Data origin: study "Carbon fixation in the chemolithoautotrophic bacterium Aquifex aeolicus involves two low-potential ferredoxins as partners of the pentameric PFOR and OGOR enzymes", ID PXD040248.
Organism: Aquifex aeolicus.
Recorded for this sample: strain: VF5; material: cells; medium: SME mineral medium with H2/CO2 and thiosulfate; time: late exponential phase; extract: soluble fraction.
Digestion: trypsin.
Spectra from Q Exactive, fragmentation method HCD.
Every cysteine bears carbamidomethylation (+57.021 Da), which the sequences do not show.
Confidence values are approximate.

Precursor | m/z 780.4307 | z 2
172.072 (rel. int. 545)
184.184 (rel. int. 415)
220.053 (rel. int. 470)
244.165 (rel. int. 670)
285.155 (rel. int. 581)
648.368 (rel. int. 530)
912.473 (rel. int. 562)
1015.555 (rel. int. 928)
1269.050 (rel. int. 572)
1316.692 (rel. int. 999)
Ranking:
#1 GNLFISVADRDKPK [90%]
Molecular formula: C69H114N20O21 | Mass error: +0.1 ppm | Bond coverage: 4 of 13 | Order not shown by the fragments: G1-N2, F4-I5, S6-K12, P13-K14
Fragment matches: {"b12": 1316.692, "y9": 1015.555, "y2": 244.165, "b3": 285.155, "b2": 172.072}